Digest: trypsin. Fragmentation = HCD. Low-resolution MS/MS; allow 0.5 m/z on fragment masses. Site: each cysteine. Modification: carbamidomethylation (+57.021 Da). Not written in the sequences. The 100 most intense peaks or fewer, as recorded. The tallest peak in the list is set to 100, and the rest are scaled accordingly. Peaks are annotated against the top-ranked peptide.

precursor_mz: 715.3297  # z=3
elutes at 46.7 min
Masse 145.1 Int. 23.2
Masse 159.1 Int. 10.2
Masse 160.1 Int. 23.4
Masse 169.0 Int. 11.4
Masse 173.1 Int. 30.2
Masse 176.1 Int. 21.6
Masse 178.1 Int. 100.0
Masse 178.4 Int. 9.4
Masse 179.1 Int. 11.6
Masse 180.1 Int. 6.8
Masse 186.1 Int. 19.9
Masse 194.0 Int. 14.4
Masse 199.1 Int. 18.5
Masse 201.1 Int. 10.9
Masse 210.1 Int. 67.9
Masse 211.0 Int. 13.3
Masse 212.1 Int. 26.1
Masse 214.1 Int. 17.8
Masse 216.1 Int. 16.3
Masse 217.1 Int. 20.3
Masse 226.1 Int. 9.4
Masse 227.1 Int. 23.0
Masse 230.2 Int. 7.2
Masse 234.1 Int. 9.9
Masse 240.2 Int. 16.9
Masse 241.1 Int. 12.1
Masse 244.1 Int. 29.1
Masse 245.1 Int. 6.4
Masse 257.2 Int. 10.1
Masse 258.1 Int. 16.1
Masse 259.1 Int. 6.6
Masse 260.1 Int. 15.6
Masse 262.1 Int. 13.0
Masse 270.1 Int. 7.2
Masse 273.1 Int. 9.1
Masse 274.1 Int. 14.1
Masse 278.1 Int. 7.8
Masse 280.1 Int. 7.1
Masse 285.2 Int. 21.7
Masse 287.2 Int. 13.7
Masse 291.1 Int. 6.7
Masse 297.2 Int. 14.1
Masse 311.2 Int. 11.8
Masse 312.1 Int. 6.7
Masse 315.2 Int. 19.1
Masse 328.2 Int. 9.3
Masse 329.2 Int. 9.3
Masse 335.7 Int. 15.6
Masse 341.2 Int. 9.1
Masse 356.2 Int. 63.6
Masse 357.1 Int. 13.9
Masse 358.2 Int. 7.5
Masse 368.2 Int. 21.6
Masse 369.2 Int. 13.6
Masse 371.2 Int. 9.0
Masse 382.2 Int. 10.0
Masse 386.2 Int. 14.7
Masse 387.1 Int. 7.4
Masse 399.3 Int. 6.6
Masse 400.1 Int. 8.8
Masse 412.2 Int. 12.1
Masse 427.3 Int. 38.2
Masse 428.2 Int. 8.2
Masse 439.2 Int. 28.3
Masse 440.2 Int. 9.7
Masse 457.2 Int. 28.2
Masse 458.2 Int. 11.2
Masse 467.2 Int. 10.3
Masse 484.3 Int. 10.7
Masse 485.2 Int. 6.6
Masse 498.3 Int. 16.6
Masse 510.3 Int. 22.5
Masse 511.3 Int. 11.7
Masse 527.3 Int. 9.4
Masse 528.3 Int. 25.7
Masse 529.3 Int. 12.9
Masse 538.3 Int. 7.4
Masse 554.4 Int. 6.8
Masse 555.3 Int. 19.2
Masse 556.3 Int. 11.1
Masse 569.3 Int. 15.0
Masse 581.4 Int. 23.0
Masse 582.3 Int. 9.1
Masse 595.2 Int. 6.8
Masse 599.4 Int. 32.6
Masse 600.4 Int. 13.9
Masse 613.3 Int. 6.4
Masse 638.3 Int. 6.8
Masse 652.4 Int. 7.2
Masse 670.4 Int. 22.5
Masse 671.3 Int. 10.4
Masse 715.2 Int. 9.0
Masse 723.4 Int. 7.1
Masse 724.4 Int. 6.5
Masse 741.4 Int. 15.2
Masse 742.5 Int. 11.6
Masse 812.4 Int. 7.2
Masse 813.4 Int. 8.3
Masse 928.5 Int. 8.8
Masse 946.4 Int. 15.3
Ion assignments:
- 234.1: y2 +QS
- 291.1: y3 +G
- 946.4: y10
- 173.1: b2 +TA
- 244.1: b3 +A
- 315.2: b4 +A
- 386.2: b5 +A
- 457.2: b6 +A
- 528.3: b7 +A
- 599.4: b8 +A
- 670.4: b9 +A
- 741.4: b10 +A
- 812.4: b11 +A
- 217.1: y2-NH3
- 273.1: y3-H2O
- 274.1: y3-NH3
- 226.1: b3-H2O
- 297.2: b4-H2O
- 368.2: b5-H2O
- 439.2: b6-H2O
- 510.3: b7-H2O
- 652.4: b9-H2O
- 723.4: b10-H2O
- 145.1: a2
- 216.1: a3 or y2-H2O
- 440.2: b6-H2O 13C
- 458.2: b6 13C
- 600.4: b8 13C
- 671.3: b9 13C
Peptide call: TAAAAAAAAAAEQEPEEAGATGQS [0.99]
Modified residues: none
Formula: C86H138N26O38
Theoretical neutral mass: 2142.9665 Da
Explained intensity: 32%
Neutral mass: 2142.967 Da